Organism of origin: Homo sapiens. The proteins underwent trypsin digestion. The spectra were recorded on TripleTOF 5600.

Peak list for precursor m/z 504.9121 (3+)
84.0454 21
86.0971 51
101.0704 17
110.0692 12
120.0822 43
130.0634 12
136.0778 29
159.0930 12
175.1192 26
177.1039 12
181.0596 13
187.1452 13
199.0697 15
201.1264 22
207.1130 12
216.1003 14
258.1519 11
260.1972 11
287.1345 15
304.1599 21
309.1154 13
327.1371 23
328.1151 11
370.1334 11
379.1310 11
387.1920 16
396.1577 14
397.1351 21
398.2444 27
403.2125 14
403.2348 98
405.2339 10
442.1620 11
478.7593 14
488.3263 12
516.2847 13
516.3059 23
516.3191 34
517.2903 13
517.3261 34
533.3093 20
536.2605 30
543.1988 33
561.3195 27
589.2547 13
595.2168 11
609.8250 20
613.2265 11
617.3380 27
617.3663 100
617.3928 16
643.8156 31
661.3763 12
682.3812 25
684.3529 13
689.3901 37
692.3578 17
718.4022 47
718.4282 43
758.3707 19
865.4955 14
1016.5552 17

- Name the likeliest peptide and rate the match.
    ESQDTSFTTLVER | 99%

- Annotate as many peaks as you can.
  m/z 84.0454: immonium E-H2O
m/z 86.0971: immonium L/I
m/z 101.0704: immonium Q
m/z 120.0822: immonium F
m/z 175.1192: y1
m/z 199.0697: b2-H2O
m/z 287.1345: y2-NH3
m/z 304.1599: y2
m/z 328.1151: b3-NH3
m/z 403.2348: y3
m/z 442.1620: b4-H2O
m/z 516.3191: y4
m/z 543.1988: b5-H2O
m/z 617.3663: y5
m/z 718.4022: y6

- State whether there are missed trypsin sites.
  No site was missed.

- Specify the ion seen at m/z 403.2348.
  What appears at m/z 403.2348 is y3, namely the last 3 residues (VER), charge 1+.

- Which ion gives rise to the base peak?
  For m/z 617.3663, the assignment is y5: the last 5 residues (TLVER), charge 1+.